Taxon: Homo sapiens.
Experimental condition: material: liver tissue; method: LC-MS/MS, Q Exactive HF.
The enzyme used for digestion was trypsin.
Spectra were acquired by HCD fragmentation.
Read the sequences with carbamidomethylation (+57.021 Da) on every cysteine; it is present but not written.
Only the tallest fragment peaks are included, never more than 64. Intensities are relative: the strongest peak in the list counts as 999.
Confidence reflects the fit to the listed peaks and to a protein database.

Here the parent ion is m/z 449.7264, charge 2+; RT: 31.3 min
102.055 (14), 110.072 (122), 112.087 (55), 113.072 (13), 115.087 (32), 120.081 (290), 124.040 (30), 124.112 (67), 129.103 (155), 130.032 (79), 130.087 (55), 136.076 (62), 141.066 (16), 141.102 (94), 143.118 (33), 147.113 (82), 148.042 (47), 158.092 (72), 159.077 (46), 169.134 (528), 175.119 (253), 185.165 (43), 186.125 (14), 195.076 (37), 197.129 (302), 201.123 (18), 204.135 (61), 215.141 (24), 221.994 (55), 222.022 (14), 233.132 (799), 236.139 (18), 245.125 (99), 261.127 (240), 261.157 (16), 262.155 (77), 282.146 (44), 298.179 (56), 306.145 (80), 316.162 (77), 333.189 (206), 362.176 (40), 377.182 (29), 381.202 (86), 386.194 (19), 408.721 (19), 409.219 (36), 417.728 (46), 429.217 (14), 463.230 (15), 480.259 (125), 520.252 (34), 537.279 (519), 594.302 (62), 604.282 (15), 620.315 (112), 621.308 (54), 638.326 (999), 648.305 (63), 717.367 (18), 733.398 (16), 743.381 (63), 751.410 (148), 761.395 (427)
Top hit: M(+15.99)LTGFASR
Match confidence: 0.99
Formula: C38H63N11O12S
Precursor error: +0.5 ppm
Bonds covered: 7 of 7
Protein: Bile salt export pump (ABCB11, O95342)
Measured neutral mass: 897.438 Da
Interpreted peaks: 112.09 immonium R-NH3; 120.08 immonium F; 141.07 TG-H2O internal; 158.09 y1-NH3; 159.08 TG internal; 175.12 y1; 197.13 b2-CH4SO; 215.14 LT internal; 233.13 a2; 245.13 y2-NH3; 261.13 b2; 262.16 y2; 298.18 b3-CH4SO; 306.15 TGF internal; 316.16 y3-NH3; 333.19 y3; 362.18 b3; 377.18 TGFA internal; 417.73 prec-CH4SO 2+; 463.23 y4-NH3; 480.26 y4; 520.25 y5-NH3; 537.28 y5; 620.32 y6-H2O; 621.31 y6-NH3; 638.33 y6; 733.40 y7-H2O; 751.41 y7